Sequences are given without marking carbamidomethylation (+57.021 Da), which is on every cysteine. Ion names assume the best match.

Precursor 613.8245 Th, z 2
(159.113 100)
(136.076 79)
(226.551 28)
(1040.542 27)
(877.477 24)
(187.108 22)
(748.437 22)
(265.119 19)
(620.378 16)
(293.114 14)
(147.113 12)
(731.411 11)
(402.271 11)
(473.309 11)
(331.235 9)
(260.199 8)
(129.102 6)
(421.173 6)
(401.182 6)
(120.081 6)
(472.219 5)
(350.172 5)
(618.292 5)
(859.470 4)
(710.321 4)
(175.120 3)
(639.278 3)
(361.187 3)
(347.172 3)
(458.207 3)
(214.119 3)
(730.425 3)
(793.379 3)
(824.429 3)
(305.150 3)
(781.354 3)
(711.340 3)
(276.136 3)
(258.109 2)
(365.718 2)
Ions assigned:
| m/z | ion |
|---|---|
| 147.113 | y1 +K |
| 260.199 | y2 +L |
| 331.235 | y3 +A |
| 402.271 | y4 +A |
| 473.309 | y5 +A |
| 620.378 | y6 +F |
| 748.437 | y7 +Q |
| 877.477 | y8 +E |
| 1040.542 | y9 +Y |
| 187.108 | b2 +SV |
| 350.172 | b3 +Y |
| 129.102 | y1-H2O |
| 731.411 | y7-NH3 |
| 859.470 | y8-H2O |
| 159.113 | a2 |
| 214.119 | int. AAA |
| 258.109 | int. EQ |
| 265.119 | int. YE-CO |
| 276.136 | int. QF |
| 293.114 | int. YE |
| 347.172 | int. QFA |
| 361.187 | int. FAAA |
| 421.173 | int. YEQ |
| 120.081 | F immonium |
| 136.076 | Y immonium |
Sequences that fit:
  SVYEQFAAALK - 0.99
Mods: none
Formula: C57H87N13O17
Monoisotopic mass: 1225.6343 Da
Precursor error: +0.1 ppm
Explained intensity: 85%
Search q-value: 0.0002
Neutral mass: 1225.634 Da

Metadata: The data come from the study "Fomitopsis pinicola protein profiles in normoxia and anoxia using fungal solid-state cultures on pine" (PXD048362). Biological source: Fomitopsis pinicola. The proteins had been digested by trypsin. For these measurements the instrument was Orbitrap Exploris 480.